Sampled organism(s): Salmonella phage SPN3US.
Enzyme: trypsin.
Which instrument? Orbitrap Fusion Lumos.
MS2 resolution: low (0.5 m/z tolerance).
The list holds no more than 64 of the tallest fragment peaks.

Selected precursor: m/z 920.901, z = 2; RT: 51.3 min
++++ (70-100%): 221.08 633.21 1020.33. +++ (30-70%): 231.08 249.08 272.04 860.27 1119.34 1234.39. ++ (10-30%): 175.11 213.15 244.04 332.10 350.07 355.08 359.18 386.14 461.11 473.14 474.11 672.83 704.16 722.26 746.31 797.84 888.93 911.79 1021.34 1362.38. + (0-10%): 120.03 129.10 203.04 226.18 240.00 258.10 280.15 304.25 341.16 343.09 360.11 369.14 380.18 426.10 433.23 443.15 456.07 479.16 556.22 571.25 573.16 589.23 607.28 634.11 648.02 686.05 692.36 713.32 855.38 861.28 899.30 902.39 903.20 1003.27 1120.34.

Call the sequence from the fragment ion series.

For the precursor at m/z 920.901 in charge state 2+, the neutral mass is 1839.787 Da.

The y series goes from the C-terminus, and its starting value is water plus a proton (19.018):
y1 175.11: +156.09 = R
y2 272.04: +96.93 = P
y3 386.14: +114.10 = N
y4 473.14: +87.00 = S
y5 633.21: +160.07 = C(+57.02)
y6 746.31: +113.10 = L/I
y7 860.27: +113.96 = N
y8 1020.33: +160.06 = C(+57.02)
y9 1119.34: +99.01 = V
y10 1234.39: +115.05 = D
y11 1362.38: +127.99 = K/Q
Intact peptide (MH+) less the final y ion: 478.41 = a gap of unknown composition

Start at 1.007 (a proton) and follow the b series from the N-terminus:
b2 249.08: +248.07 = a gap, perhaps F + T, or M(+15.99) + T
b3 350.07: +100.99 = T
b4 479.16: +129.09 = E
b5 607.28: +128.12 = K/Q
b6 722.26: +114.98 = D

So far the sequence reads <gap 248.07>TE(K/Q)DVC[+57.0215]NLC[+57.0215]SNPR, with masses in place of the unread parts. Any L could be I.

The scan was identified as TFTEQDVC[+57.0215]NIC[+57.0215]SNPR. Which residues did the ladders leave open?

The gap of 248.07 is TF, calculated 248.116.
The whole peptide comes to 1839.788 Da, against 1839.787 measured.

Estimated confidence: near certain, 99%
Marked peaks: 120.03 immonium F | 175.11 y(1) | 221.08 a(2) | 231.08 b(2)-H2O | 249.08 b(2) | 272.04 y(2) | 332.10 b(3)-H2O | 350.07 b(3) | 369.14 y(3)-NH3 | 386.14 y(3) | 456.07 y(4)-NH3 | 461.11 b(4)-H2O | 473.14 y(4) | 479.16 b(4) | 589.23 b(5)-H2O | 607.28 b(5) | 633.21 y(5) | 634.11 y(5) iso1 | 672.83 y(11)-H2O^2+ | 704.16 b(6)-H2O | 722.26 b(6) | 746.31 y(6) | 860.27 y(7) | 861.28 y(7) iso1 | 911.79 precursor-H2O^2+ | 1003.27 y(8)-NH3 | 1020.33 y(8) | 1021.34 y(8) iso1 | 1119.34 y(9) | 1120.34 y(9) iso1 | 1234.39 y(10) | 1362.38 y(11)